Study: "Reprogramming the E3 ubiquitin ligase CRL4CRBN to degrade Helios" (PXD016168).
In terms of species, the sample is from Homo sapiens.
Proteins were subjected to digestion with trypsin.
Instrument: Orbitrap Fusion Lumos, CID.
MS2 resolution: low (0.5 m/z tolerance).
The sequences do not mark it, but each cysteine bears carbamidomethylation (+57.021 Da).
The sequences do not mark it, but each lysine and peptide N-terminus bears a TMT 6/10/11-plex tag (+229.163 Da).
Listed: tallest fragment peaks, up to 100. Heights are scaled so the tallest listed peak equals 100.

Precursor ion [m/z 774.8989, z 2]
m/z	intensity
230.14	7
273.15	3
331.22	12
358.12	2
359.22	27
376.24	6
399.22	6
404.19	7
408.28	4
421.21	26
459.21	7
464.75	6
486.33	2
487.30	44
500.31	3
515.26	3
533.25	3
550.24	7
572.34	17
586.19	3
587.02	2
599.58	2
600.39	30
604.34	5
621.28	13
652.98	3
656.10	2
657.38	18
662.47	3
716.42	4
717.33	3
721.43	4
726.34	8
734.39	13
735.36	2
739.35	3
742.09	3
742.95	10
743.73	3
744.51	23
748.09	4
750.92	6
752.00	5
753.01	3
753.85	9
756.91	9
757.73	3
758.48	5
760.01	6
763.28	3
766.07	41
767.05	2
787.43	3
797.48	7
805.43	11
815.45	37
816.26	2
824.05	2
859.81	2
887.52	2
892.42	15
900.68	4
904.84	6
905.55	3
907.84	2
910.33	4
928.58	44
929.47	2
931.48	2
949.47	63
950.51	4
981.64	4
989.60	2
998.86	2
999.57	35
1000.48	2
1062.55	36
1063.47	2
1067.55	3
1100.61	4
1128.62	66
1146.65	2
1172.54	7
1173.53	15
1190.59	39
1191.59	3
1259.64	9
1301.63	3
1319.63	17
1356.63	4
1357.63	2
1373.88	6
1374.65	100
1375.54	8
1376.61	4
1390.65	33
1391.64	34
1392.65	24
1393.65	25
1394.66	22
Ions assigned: y3 (421.21) | y4 (550.24) | y5 (621.28) | y6 (734.39) | y7 (805.43) | y8 (892.42) | y9 (949.47) | y10 (1062.55) | y11 (1190.59) | b1 (359.22) | b2 (487.30) | b3 (600.39) | b4 (657.38) | b5 (744.51) | b6 (815.45) | b7 (928.58) | b8 (999.57) | b9 (1128.62) | b10 (1259.64) | b11 (1374.65) | y2-NH3 (273.15) | y3-NH3 (404.19) | y4-NH3 (533.25) | y5-NH3 (604.34) | y9-H2O (931.48) | y11-H2O (1172.54) | y11-NH3 (1173.53) | b5-H2O (726.34) | b6-H2O (797.48) | b8-H2O (981.64) | b11-H2O (1356.63) | a1 (331.22) | a2 (459.21) | a3 (572.34) | a9 (1100.61) | precursor-H2O 2+ (766.07) | y6 isotope (735.36) | b6 isotope (816.26) | b7 isotope (929.47) | y9 isotope (950.51) | b8 isotope (1000.48) | y10 isotope (1063.47) | y11 isotope (1191.59) | b11 isotope (1375.54)
Peptide candidates:
  EQLGSALAEMDR: 99%
Modified residues: only the fixed ones; Chemical formula: C61[13C]4H110N17[15N]O23S; Calculated monoisotopic mass: 1547.7816 Da; Precursor mass error: +1.0 ppm; Protein match: Diacylglycerol kinase delta (DGKD, Q16760); Location: 1070-1081; Observed mass: 1547.783 Da; Order not fixed by the main ion series: none